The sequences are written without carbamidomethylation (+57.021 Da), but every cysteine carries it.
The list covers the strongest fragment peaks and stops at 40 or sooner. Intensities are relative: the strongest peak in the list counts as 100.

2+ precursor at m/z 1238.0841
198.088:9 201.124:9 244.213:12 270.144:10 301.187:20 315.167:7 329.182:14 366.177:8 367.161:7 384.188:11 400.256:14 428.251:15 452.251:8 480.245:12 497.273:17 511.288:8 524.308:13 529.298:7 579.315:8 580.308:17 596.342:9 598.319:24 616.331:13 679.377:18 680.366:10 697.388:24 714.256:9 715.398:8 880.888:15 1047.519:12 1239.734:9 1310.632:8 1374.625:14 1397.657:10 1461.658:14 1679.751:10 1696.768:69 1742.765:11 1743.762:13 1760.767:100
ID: GTGIVTSVPSDSPDDYM(+15.99)NVYTLK
Posterior probability: 90%
Molecular formula: C107H167N25O40S
Calculated mass: 2474.1523 Da
Intensity explained: 71%
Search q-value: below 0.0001
From protein: leucine--tRNA ligase (EHI_161970, C4M6P0)
Position in protein: 393-415
Organism: Entamoeba histolytica
Observed mass: 2474.154 Da
Order taken from the database: G1-I4, P9-D11, P13-D15, Y16-V19, Y20-K23
Peak annotations: 524.31 (y4), 1047.52 (y8), 1374.63 (y11), 1461.66 (y12), 1760.77 (y15), 880.89 (y15++), 329.18 (b4), 428.25 (b5), 529.30 (b6), 616.33 (b7), 715.40 (b8), 1310.63 (y11-CH4SO), 1397.66 (y12-CH4SO), 1696.77 (y15-CH4SO), 1742.77 (y15-H2O), 198.09 (b3-H2O), 511.29 (b6-H2O), 598.32 (b7-H2O), 697.39 (b8-H2O), 301.19 (a4), 400.26 (a5), 201.12 (int(VT)), 1743.76 (y15-H2O isotope)

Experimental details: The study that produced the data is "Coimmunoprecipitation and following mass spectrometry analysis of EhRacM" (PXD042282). Sample from Entamoeba histolytica HM-1:IMSS. Sample conditions: strain: HM-1:IMSS; material: trophozoites; genotype: empty vector (pEhEx-HA mock); treatment: DSP crosslinking; medium: BIS medium; extract: anti-HA co-immunoprecipitation eluate. Digestion was done with trypsin. Data were collected on Orbitrap Fusion Lumos.